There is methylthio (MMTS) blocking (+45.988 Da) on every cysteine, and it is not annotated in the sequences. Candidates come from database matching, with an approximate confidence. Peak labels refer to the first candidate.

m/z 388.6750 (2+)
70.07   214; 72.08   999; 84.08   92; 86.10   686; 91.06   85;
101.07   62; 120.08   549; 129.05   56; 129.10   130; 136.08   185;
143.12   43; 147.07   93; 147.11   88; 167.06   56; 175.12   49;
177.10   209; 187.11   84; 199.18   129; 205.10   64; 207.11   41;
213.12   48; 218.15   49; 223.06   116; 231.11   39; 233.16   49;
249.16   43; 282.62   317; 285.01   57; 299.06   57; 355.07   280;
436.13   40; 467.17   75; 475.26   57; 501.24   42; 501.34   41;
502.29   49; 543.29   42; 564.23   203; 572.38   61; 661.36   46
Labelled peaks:
- y1 +K, 147.11
- y4 +GCN, 467.17
- y5 +P, 564.23
- y5++, 282.62
- b2 +[Acetyl]-AV, 213.12
- y1-H2O, 129.10
- immonium P, 70.07
- immonium V, 72.08
- immonium K-NH3, 84.08
Suggested sequence: [Acetyl]-AVPGCNK (95%)
Formula: C31H53N9O10S2
Mass error: -0.3 ppm
Share of listed intensity explained: 39%
Cleavages seen: 3 of 6
Protein: Protein SREK1IP1 (SREK1IP1, Q8N9Q2)
Protein positions: 2-8
Observed mass: 775.335 Da
Order not fixed by the main ion series: A1-V2, G4-N6

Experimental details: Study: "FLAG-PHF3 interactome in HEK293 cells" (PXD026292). Derived from Homo sapiens. Sample details: strain: HEK293T; material: cells (anti-FLAG immunoprecipitate); treatment: empty vector control; time: 48 h after transfection; extract: glycine eluate, trypsin digest. Enzyme: trypsin. Precursors were fragmented using HCD; instrument: Q Exactive.